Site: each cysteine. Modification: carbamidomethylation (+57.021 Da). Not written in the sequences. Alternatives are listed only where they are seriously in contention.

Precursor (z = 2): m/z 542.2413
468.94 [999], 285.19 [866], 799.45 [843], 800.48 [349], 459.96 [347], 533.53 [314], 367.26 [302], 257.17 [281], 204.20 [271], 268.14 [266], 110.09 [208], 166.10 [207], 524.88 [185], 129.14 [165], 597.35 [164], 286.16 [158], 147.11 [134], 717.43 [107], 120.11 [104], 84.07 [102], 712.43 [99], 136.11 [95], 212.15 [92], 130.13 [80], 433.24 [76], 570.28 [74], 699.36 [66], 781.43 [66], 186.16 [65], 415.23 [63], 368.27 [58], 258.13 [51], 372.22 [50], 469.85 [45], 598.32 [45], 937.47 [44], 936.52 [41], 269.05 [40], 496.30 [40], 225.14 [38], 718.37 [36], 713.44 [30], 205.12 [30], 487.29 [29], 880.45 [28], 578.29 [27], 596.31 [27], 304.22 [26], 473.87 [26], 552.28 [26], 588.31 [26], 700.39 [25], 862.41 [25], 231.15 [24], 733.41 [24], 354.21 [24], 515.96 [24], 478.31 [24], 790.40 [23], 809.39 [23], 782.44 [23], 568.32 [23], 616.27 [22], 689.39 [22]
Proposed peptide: FHSDTEYGK
Match confidence: secure
Not ruled out: none
PTMs: none
Cleavages seen: 8 of 8
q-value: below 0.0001
Source protein: Cg8 family protein (TGME49_262640, A0A125YRH6)
Location: 187-195
Protein's organism: Toxoplasma gondii
Ions assigned: imm. H = 110.09 | y1-18 = 129.14 | imm. Y = 136.11 | y1 = 147.11 | y2-18 = 186.16 | y2 = 204.20 | a2 = 257.17 | b2-17 = 268.14 | b2 = 285.19 | b3-18 = 354.21 | y3 = 367.26 | y3+i = 368.27 | b3 = 372.22 | y8-18^2 = 459.96 | y8^2 = 468.94 | y4-18 = 478.31 | b4 = 487.29 | y4 = 496.30 | precursor-18^2 = 533.53 | b5-18 = 570.28 | b5 = 588.31 | y5 = 597.35 | y5+i = 598.32 | a6 = 689.39 | b6-18 = 699.36 | b6-18+i = 700.39 | y6 = 712.43 | y6+i = 713.44 | b6 = 717.43 | b6+i = 718.37 | y7-18 = 781.43 | y7 = 799.45 | y7+i = 800.48 | b7-18 = 862.41 | b7 = 880.45 | y8 = 936.52 | b8 = 937.47

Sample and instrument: Sample species: Toxoplasma gondii. The protein sample was treated with trypsin for digestion. Analysis was carried out on Orbitrap Eclipse. Fragments were measured at unit resolution, so match them within 0.5 m/z.